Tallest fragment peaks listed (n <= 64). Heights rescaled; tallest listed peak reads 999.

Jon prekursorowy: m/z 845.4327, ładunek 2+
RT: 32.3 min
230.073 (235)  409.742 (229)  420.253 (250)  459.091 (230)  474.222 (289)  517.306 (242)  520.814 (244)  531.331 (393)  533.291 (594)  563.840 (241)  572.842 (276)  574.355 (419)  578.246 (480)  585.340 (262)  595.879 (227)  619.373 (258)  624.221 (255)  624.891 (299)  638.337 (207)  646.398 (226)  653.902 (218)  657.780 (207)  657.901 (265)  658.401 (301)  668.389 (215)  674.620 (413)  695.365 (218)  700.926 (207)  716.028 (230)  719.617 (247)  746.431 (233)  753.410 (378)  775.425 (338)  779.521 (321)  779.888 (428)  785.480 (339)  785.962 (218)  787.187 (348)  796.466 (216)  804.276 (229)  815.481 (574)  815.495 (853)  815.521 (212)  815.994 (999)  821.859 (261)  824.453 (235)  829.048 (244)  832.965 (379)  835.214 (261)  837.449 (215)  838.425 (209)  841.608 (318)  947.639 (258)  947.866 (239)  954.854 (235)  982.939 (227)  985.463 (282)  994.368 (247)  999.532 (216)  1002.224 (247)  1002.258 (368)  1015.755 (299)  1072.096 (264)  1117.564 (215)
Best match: (ac)-SEKSVEAAAELSAKDL
Match probability: 0.85
Modifications: acetylation on the N-terminus; Calculated mass: 1688.8469 Da; Precursor mass error: +2.4 ppm; Matched intensity: 10%; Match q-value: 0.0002; Taxon: Mus musculus
Identified fragments:
230.073 (235)(n/a)  409.742 (229)(n/a)  420.253 (250)(n/a)  459.091 (230)(n/a)  474.222 (289)(b(4))  517.306 (242)(n/a)  520.814 (244)(n/a)  531.331 (393)(n/a)  533.291 (594)(y(5))  563.840 (241)(n/a)  572.842 (276)(n/a)  574.355 (419)(n/a)  578.246 (480)(n/a)  585.340 (262)(n/a)  595.879 (227)(n/a)  619.373 (258)(n/a)  624.221 (255)(n/a)  624.891 (299)(n/a)  638.337 (207)(n/a)  646.398 (226)(n/a)  653.902 (218)(n/a)  657.780 (207)(n/a)  657.901 (265)(n/a)  658.401 (301)(n/a)  668.389 (215)(n/a)  674.620 (413)(n/a)  695.365 (218)(n/a)  700.926 (207)(n/a)  716.028 (230)(n/a)  719.617 (247)(n/a)  746.431 (233)(n/a)  753.410 (378)(n/a)  775.425 (338)(y(7))  779.521 (321)(n/a)  779.888 (428)(b(15)++)  785.480 (339)(n/a)  785.962 (218)(n/a)  787.187 (348)(n/a)  796.466 (216)(n/a)  804.276 (229)(n/a)  815.481 (574)(n/a)  815.495 (853)(n/a)  815.521 (212)(n/a)  815.994 (999)(n/a)  821.859 (261)(n/a)  824.453 (235)(n/a)  829.048 (244)(n/a)  832.965 (379)(n/a)  835.214 (261)(n/a)  837.449 (215)(n/a)  838.425 (209)(n/a)  841.608 (318)(n/a)  947.639 (258)(n/a)  947.866 (239)(n/a)  954.854 (235)(n/a)  982.939 (227)(n/a)  985.463 (282)(n/a)  994.368 (247)(n/a)  999.532 (216)(n/a)  1002.224 (247)(n/a)  1002.258 (368)(n/a)  1015.755 (299)(n/a)  1072.096 (264)(n/a)  1117.564 (215)(y(11))

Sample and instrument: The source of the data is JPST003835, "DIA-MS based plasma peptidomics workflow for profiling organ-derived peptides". The sample was obtained from Mus musculus. Sample details: material: liver; extract: endogenous peptide extract. Undigested sample; no protease applied. Acquired on timsTOF HT.